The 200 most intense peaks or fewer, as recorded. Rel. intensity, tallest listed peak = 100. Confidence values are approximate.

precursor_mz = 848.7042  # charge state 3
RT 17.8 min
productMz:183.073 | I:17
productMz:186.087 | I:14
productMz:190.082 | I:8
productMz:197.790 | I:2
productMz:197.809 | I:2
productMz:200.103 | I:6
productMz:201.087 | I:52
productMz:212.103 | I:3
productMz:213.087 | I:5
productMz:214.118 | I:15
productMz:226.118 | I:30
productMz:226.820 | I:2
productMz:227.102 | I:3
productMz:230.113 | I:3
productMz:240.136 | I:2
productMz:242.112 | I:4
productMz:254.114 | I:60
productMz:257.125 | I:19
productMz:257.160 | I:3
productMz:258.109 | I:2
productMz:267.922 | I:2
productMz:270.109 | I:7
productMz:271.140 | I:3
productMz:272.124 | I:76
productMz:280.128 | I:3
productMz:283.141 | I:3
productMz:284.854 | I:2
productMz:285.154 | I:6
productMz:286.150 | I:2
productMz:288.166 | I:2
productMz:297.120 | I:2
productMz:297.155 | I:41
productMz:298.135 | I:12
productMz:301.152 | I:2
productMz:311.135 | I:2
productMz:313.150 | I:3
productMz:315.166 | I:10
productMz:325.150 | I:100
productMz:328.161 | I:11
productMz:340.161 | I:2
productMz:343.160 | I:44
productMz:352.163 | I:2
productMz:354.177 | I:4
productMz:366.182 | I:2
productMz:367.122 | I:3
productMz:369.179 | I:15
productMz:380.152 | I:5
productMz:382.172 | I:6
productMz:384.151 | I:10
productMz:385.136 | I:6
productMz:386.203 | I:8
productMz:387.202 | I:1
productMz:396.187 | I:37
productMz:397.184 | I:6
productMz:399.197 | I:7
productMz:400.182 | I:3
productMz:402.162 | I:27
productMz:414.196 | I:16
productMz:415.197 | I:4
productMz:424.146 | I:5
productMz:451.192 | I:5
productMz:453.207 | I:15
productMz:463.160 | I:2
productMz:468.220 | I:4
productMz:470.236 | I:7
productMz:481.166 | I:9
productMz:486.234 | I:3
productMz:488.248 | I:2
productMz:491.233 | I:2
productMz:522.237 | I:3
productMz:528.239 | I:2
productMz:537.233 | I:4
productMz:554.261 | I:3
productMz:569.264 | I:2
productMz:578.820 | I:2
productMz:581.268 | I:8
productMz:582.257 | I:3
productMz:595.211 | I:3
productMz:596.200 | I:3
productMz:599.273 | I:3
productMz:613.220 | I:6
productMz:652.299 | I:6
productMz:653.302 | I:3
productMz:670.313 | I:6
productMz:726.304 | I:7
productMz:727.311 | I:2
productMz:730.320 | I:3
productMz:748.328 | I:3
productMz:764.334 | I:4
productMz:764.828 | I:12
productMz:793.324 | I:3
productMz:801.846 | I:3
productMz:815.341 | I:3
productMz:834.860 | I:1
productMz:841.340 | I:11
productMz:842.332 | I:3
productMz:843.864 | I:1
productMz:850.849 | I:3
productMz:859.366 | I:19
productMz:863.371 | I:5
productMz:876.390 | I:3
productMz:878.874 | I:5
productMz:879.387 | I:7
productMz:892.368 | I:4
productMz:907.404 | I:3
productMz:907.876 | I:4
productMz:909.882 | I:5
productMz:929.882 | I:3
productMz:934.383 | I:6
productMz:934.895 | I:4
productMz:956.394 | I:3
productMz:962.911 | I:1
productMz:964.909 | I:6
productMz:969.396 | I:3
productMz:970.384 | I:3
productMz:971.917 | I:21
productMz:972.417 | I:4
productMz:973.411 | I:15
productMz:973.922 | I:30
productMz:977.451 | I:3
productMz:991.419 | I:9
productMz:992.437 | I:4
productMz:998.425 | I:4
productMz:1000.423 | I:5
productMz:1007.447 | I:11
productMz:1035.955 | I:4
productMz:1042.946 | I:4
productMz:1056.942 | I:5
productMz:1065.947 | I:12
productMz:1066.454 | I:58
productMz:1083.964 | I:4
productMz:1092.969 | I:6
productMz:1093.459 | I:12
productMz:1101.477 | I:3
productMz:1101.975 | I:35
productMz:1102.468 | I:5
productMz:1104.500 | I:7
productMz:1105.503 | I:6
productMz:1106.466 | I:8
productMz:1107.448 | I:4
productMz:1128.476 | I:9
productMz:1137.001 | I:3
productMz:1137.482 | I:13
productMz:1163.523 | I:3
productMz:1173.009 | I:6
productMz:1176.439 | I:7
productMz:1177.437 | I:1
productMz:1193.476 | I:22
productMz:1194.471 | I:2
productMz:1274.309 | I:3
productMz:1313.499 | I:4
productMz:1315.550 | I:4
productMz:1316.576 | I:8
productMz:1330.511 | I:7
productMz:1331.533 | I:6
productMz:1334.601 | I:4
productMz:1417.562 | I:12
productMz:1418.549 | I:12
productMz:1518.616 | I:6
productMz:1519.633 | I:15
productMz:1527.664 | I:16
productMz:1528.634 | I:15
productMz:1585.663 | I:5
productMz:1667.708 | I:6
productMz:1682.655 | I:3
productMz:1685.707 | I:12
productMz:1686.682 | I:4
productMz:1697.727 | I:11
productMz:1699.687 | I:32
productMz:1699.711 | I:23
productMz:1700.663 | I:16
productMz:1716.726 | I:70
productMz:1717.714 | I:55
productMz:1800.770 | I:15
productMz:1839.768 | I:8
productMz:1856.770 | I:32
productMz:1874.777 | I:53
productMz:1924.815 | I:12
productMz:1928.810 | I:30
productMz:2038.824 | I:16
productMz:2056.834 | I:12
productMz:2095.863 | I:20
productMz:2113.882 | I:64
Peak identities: b2-H2O = 183.073, int(GQ) = 186.087, y2 = 190.082, int(QA) = 200.103, b2 = 201.087, int(GGP) = 212.103, int(PD) = 213.087, int(AAA) = 214.118, int(AGT) = 230.113, b3-H2O = 254.114, int(AGQ) = 257.125, int(GPD) = 270.109, int(AAAG) = 271.140, b3 = 272.124, int(AAAA) = 285.154, a4 = 315.166, b4-H2O = 325.150, int(AAGQ) = 328.161, b4 = 343.160, y4-H2O = 384.151, y4-NH3 = 385.136, a5 = 386.203, a5 isotope = 387.202, b5-H2O = 396.187, y4 = 402.162, b5 = 414.196, b5 isotope = 415.197, b6-H2O = 453.207, b7-H2O = 581.268, b7-NH3 = 582.257, y7-H2O = 595.211, y7-NH3 = 596.200, b7 = 599.273, y7 = 613.220, b8-H2O = 652.299, b8-H2O isotope = 653.302, b8 = 670.313, y8 = 726.304, y8 isotope = 727.311, y9 = 841.340, b18-NH3++ = 843.864, y20-NH3++ = 964.909, y10 = 969.396, y20++ = 973.411, y22-H2O++ = 1056.942, y22++ = 1065.947, y23-NH3++ = 1092.969, y23++ = 1101.477, y11 = 1106.466, y24-NH3++ = 1128.476, y24++ = 1137.001, y25-H2O++ = 1163.523, y12-NH3 = 1176.439, y12-NH3 isotope = 1177.437, y12 = 1193.476, y12 isotope = 1194.471, y13-NH3 = 1313.499, y13 = 1330.511, b15-NH3 = 1334.601, y14 = 1417.562, y15 = 1518.616, y17-NH3 = 1699.687, y17 = 1716.726, b19-H2O = 1800.770, y19-H2O = 1856.770, y19 = 1874.777, y20-NH3 = 1928.810, y21-NH3 = 2056.834, y22-NH3 = 2113.882
Candidate: EAAAAGQAGTPTTSHSHQDIN(-17.03)GGPDGN, toss-up
Neutral mass: 2543.091 Da

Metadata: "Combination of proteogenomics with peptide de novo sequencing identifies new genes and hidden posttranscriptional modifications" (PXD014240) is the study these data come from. The origin of the sample is Sordaria macrospora. Conditions of this sample: strain: R19027 (wild type); genotype: wild type; genome: PRJNA391581; material: mycelium; time: 7 days; medium: BMM liquid medium; method: trypsin digestion, pH 8. The protease here was trypsin.